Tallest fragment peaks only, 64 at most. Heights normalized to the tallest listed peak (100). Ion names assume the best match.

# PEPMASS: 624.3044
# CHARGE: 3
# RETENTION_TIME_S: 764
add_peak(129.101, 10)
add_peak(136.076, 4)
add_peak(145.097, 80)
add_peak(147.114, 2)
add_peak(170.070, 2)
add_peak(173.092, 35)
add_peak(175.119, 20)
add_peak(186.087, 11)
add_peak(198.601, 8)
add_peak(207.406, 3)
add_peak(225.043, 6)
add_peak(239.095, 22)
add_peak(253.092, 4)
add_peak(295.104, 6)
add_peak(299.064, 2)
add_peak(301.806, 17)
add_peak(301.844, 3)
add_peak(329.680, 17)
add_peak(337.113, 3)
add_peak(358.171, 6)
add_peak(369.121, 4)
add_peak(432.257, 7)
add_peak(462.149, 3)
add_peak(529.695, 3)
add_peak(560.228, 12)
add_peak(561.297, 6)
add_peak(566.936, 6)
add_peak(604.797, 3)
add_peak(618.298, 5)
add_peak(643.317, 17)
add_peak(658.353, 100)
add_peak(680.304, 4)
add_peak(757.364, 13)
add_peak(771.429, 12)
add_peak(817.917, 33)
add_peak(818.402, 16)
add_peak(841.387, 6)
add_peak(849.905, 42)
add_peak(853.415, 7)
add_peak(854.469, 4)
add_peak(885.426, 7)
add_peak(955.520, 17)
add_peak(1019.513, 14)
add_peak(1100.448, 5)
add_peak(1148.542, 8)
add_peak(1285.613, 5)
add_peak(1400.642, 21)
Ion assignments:
  175.119 y1 +R
  432.257 y3 +KE
  561.297 y4 +E
  658.353 y5 +P
  329.680 y5²⁺
  771.429 y6 +L
  1019.513 y8 +TM(ox)
  1148.542 y9 +E
  1285.613 y10 +H
  643.317 y10²⁺
  1400.642 y11 +D
  757.364 y12²⁺ +I
  849.905 y14²⁺ +GQ
  566.936 y14³⁺
  885.426 y15²⁺ +A
  173.092 b2 +TA
  358.171 b4 +GQ
  1100.448 b10
  854.469 y7-CH4SO
  955.520 y8-CH4SO
  841.387 y14-NH3²⁺
  145.097 a2
  618.298 prec-H2O³⁺
  186.087 int GQ
  253.092 int DH
Candidate: TAGQIDHETM(ox)LPEKER, probability 0.99
Elemental formula: C77H127N23O29S; Calculated mass: 1869.8891 Da; Precursor error: +1.2 ppm; Source protein: ATP-dependent 6-phosphofructokinase (SMACR_01314, A0A8S8ZWE2); Species: Sordaria macrospora; Neutral mass: 1869.891 Da; Cleavage: one end was not made by the enzyme

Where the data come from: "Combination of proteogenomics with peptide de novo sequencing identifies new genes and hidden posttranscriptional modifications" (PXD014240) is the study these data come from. Sample species: Sordaria macrospora. The sample: strain: R19027 (wild type); genotype: wild type; genome: PRJNA391581; material: mycelium; time: 7 days; medium: BMM liquid medium; method: trypsin digestion, pH 8. Protease used: trypsin.